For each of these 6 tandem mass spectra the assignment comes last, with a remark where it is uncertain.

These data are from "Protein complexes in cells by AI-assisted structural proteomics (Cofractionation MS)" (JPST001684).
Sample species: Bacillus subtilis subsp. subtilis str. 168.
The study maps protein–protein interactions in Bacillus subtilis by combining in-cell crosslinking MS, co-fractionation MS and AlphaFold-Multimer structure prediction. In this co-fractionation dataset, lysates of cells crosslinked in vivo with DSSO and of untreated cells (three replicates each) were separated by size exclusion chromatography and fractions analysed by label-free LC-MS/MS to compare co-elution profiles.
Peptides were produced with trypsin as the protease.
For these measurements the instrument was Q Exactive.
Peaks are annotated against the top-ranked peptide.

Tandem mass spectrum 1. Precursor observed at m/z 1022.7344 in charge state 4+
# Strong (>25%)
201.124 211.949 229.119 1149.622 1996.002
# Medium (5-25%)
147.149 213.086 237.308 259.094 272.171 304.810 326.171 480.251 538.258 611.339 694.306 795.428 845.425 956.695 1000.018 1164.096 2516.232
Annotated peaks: y_2 at 272.171, y_7 at 795.428, y_10 at 1149.622, y_17 at 1996.002, b_2 at 229.119, y_4-H2O at 480.251, b_6-H2O at 611.339, a_2 at 201.124, int EE at 259.094, int PEV at 326.171
Suggested sequence: DLISSLMNSESAEEEETVQPEVTYEQPKEPVTPEPR
Est. probability: 0.60
Measured neutral mass: 4086.908 Da

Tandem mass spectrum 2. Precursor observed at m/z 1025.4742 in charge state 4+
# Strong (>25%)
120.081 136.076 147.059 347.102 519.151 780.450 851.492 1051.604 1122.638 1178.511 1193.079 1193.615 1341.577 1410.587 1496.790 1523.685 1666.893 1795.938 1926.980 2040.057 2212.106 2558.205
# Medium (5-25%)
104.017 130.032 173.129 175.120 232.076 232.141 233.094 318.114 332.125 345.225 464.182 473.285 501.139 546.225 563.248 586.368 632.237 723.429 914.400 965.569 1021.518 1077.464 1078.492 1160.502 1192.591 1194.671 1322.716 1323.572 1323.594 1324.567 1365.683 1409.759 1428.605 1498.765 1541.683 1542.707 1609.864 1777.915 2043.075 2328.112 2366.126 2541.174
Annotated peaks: y_1 at 175.120, y_2 at 232.141, y_3 at 345.225, y_4 at 473.285, y_5 at 586.368, y_6 at 723.429, y_7 at 780.450, y_8 at 851.492, y_10 at 1051.604, y_11 at 1122.638, y_13 at 1322.716, y_14 at 1409.759, y_15 at 1496.790, y_16 at 1609.864, y_17 at 1666.893, y_18 at 1795.938, y_19 at 1926.980, y_20 at 2040.057, y_22 at 2212.106, y_24++ at 1192.591, y_25 at 2558.205, b_4 at 464.182, b_5 at 563.248, b_8 at 914.400, b_9 at 1077.464, b_10 at 1178.511, b_11 at 1341.577, b_12 at 1428.605, b_13 at 1541.683, y_18-H2O at 1777.915, y_24-H2O at 2366.126, y_25-NH3 at 2541.174, b_3-H2O at 332.125, b_5-NH3 at 546.225, b_10-H2O at 1160.502, b_11-H2O at 1323.572, b_11-NH3 at 1324.567, b_12-H2O at 1410.587, b_13-H2O at 1523.685, int C[+71.0371]G at 232.076, int MEG at 318.114, int C[+71.0371]GD at 347.102, immonium F at 120.081, immonium Y at 136.076
Suggested sequence: DSFNVVDHYTYSIC[+71.0371]GDGDLMEGISSEAASLAGHLQLGR
Est. probability: 0.90
Measured neutral mass: 4097.868 Da

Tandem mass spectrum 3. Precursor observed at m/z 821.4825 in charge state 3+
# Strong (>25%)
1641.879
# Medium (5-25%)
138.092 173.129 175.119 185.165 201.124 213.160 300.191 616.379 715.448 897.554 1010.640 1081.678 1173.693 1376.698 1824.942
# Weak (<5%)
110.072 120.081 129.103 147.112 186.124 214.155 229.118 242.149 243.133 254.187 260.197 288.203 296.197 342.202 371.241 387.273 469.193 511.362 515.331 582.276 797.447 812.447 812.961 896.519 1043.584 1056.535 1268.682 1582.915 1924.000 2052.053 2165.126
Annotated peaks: nothing assigned
Suggested sequence: unknown
Measured neutral mass: 2461.426 Da

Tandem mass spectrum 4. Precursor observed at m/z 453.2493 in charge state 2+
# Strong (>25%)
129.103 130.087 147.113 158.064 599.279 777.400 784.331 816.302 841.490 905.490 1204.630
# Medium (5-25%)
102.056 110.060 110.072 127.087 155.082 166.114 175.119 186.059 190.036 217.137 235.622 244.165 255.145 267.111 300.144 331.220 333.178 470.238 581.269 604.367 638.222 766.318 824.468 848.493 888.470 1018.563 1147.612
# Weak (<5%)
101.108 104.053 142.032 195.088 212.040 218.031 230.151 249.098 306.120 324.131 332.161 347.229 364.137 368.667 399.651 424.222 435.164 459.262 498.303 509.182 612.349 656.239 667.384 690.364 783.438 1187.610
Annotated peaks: y_1 at 147.113, y_3 at 347.229, y_6 at 690.364, y_7 at 777.400, y_1-H2O at 129.103, y_1-NH3 at 130.087, a_1 at 101.108, prec at 905.490, immonium E at 102.056
Suggested sequence: KSVDESLK
Est. probability: 0.65
Measured neutral mass: 904.484 Da

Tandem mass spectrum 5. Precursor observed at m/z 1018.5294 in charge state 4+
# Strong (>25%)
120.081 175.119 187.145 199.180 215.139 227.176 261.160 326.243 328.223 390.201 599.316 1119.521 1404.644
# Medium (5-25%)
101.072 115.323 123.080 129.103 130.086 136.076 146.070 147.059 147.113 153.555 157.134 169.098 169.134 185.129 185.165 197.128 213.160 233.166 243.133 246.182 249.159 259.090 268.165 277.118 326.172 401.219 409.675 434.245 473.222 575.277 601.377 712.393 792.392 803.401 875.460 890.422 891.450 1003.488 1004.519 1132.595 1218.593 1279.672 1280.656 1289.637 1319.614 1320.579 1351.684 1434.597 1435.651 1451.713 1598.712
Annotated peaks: nothing assigned
Suggested sequence: no peptide assigned
Measured neutral mass: 4070.088 Da

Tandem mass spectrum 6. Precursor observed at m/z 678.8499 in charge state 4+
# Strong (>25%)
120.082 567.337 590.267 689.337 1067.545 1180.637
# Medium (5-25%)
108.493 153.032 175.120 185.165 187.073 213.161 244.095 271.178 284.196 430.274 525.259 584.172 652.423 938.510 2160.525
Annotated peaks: y_1 at 175.120, y_4 at 430.274, y_5 at 567.337, y_8 at 938.510, y_9 at 1067.545, y_10 at 1180.637, b_5 at 590.267, b_6 at 689.337, int IV-CO at 185.165, int GE at 187.073, int IV at 213.161, int GEG at 244.095, int GII at 284.196, immonium F at 120.082
Suggested sequence: NRDGFVM[+15.9949]GEGAGIIVLEELEHALAR
Est. probability: 0.90
Formula: C117H190N34O38S
Precursor mass error: +0.1 ppm
Backbone bonds with an ion: 8 of 24
Measured neutral mass: 2711.370 Da